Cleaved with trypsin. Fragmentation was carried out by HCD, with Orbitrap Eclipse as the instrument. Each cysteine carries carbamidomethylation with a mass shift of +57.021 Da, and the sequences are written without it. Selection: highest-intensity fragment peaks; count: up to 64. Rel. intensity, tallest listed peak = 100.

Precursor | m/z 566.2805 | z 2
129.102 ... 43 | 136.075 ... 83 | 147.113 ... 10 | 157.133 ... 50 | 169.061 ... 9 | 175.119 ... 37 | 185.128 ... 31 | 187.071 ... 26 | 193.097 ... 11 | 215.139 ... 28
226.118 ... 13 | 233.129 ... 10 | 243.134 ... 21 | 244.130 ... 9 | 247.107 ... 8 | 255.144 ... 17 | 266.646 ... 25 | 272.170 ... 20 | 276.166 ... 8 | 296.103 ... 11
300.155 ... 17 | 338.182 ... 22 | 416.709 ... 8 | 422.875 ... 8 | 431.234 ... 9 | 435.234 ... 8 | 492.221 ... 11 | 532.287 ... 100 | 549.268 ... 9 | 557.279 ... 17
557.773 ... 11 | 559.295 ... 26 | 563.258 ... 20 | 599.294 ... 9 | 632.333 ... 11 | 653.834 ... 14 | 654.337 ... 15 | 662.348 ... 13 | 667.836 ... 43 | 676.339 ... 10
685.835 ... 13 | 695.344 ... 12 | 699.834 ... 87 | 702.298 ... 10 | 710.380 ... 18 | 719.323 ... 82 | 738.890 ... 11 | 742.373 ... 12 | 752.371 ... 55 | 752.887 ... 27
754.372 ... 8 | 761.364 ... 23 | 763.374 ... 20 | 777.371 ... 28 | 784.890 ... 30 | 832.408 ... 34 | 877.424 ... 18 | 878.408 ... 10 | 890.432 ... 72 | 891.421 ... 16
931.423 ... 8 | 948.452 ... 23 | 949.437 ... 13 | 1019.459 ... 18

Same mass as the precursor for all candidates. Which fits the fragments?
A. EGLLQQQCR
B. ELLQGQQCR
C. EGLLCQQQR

The peptide is EGLLCQQQR (C). b and y ions matched: 6 for A, 2 for B and 8 for C.

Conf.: almost certain, 99%
Identified fragments: 719.32 is y5, 175.12 is y1, 832.41 is y6, 187.07 is b2, 559.30 is y4, 300.16 is b3, 557.28 is p-18^2, 557.77 is p-17^2, 702.30 is y5-17, 169.06 is b2-18, 431.23 is y3, 416.71 is y6^2